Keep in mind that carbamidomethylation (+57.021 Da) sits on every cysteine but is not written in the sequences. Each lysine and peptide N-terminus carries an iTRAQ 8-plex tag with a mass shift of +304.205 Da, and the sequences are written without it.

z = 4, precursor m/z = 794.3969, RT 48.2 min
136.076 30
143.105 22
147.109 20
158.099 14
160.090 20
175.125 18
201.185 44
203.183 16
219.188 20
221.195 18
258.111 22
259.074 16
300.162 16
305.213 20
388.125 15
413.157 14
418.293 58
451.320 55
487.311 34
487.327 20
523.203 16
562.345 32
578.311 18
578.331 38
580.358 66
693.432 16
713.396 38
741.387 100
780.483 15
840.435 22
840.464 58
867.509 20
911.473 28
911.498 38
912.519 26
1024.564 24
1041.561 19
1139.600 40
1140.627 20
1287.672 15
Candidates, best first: {"LCYVALDFEQEM(ox)ATAASSSSLEK": 0.99}
Formula: C123[13C]14H220N32[15N]2O47S2; Monoisotopic mass: 3173.5722 Da; Mass error: -4.3 ppm; Matched intensity: 58%; Precursor neutral mass: 3173.558 Da
Ions assigned: immonium Y 136.076; cleaved tag 305.213; b(1) 418.293; y(1) 451.320; y(2)-H2O 562.345; b(2) 578.331; y(2) 580.358; y(3) 693.432; a(3) 713.396; b(3) 741.387; y(4) 780.483; b(4) 840.464; y(5) 867.509; b(5) 911.498; b(6) 1024.564; y(7) 1041.561; b(7) 1139.600

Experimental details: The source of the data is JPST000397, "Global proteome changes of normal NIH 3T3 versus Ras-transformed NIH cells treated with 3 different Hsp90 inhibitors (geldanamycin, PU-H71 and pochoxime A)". Origin (species): Mus musculus. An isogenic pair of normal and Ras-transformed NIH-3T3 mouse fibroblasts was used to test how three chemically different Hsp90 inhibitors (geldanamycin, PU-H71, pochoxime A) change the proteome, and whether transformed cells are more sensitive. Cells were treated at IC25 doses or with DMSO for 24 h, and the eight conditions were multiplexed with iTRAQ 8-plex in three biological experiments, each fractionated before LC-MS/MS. The sample: material: cultured fibroblast cells; time: 24 h treatment; medium: DMEM with 10% fetal bovine serum; mixed in run: normal NIH-3T3 and Ras-transformed NIH-3T3 cells treated with vehicle (DMSO), geldanamycin, PU-H71 or pochoxime A. The digesting enzyme was trypsin. Acquisition was done on TripleTOF 5600.